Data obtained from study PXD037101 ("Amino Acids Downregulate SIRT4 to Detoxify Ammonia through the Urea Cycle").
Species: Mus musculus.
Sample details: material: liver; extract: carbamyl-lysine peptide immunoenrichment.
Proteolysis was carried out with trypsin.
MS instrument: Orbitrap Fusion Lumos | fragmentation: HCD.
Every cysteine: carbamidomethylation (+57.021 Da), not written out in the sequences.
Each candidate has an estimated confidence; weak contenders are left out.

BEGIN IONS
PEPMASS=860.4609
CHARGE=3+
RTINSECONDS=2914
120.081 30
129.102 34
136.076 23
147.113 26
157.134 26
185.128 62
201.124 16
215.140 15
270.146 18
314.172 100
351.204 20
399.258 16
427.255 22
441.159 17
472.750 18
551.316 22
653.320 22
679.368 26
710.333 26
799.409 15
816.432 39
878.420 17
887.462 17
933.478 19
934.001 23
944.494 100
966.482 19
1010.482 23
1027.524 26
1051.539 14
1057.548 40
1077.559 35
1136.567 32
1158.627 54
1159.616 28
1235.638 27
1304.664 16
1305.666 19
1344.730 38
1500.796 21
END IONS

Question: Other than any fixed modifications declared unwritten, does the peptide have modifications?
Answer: No modifications to list.

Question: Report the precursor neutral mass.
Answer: By the relation M = (m/z − 1.00728) × 3, M is 2578.361 Da.

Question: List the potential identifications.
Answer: LAEIVGMHDLGVSVTLGAHQSIGFK (prob. 0.99)

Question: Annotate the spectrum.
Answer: b3 314.172; y9 944.494; b2 185.128; y11 1158.627; y7 816.432; y13 1344.730; y1-18 129.102; b11 1136.567; immonium F 120.081; b12 1235.638; y20^2 1027.524; a2 157.134; y1 147.113; y6 679.368; y5 551.316; b4 427.255; y15 1500.796; y3 351.204; b13-18 M+1 1305.666; b9 966.482; y9^2 472.750; y8 887.462; b13-18 1304.664; int(VT) 201.124; a4 399.258; y7-17 799.409; int(TL) 215.140

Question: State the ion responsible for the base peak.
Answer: The identity of the m/z 314.172 peak is b3: the first 3 residues (LAE), charge 1+.

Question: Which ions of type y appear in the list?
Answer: y1, y3, y5, y6, y7, y8, y9, y11, y13, y15 and y20.

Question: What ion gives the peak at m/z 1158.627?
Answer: The peak at m/z 1158.627 belongs to y11, i.e. the last 11 residues (TLGAHQSIGFK), charge 1+.

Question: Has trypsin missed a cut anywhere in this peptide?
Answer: Zero missed sites.